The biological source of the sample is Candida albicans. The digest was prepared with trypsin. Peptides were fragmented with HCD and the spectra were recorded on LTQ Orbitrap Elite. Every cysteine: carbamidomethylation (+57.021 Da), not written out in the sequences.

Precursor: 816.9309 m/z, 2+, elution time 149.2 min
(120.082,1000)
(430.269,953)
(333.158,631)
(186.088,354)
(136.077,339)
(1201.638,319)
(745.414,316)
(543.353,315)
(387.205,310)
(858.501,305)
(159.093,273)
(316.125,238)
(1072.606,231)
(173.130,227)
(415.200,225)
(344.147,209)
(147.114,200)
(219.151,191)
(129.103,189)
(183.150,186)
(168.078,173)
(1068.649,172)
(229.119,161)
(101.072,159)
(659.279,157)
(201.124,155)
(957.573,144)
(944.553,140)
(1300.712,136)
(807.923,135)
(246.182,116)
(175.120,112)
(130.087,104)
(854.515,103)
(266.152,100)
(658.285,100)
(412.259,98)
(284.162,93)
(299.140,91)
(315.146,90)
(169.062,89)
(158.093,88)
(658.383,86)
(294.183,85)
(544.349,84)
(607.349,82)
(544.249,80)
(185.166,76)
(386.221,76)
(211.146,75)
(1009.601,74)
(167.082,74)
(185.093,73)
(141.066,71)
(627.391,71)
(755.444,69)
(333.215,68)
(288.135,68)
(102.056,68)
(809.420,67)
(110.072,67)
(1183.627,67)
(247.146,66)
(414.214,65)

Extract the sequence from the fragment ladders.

The precursor m/z of 816.9309 at charge 2+ translates to a neutral mass of 1631.847 Da.

y series, read from the C-terminus, starting from water plus a proton (19.018):
y1 147.114: +128.096 = K
y2 246.182: +99.068 = V
y3 333.215: +87.033 = S
y4 430.269: +97.054 = P
y5 543.353: +113.084 = L/I
y6 658.383: +115.030 = D
y7 745.414: +87.031 = S
y8 858.501: +113.087 = L/I
y9 957.573: +99.072 = V
y11 1201.638: +244.065 = a gap (could be D + E, in either order)
y12 1300.712: +99.074 = V
Going from the last y ion to the whole peptide (MH+): 332.14 = a gap (residues unknown)

The b ions, taken from the N-terminus, build up from a proton (1.007):
b2 186.088: +185.081 = a gap (could be A + N, or G + Q, in either order)
b3 333.158: +147.070 = F

The steps fix {185.081}FV{244.065}VLSDLPSVK, where a mass stands for residues that they leave open. L stands for leucine or isoleucine, which have the same mass.

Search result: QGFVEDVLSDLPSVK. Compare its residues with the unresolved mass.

The gap of 185.081 is QG, calculated 185.080.
The gap of 244.065 is ED, calculated 244.070.
Its calculated mass is 1631.841 Da, and the precursor gives 1631.847.

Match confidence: 99%
Fragment matches: immonium F 120.082 | y4 430.269 | b3 333.158 | b2 186.088 | y11 1201.638 | y7 745.414 | y5 543.353 | y8 858.501 | LS-CO internal 173.130 | b4-NH3 415.200 | VED internal 344.147 | y1 147.114 | FV-CO internal 219.151 | y1-H2O 129.103 | LP-CO internal 183.150 | b2-H2O 168.078 | VE internal 229.119 | a1 101.072 | LS internal 201.124 | y9 957.573 | y12 1300.712 | precursor-H2O^2 807.923 | y2 246.182 | y1-NH3 130.087 | PSV-H2O internal 266.152 | b6-H2O 658.285 | y4-H2O 412.259 | PSV internal 284.162 | b3-H2O 315.146 | b2-NH3 169.062 | a2 158.093 | y6 658.383 | b5-NH3 544.249 | LP internal 211.146 | PS-H2O internal 167.082 | PS internal 185.093 | y3 333.215 | immonium E 102.056 | y11-H2O 1183.627 | FV internal 247.146 | b4-H2O 414.214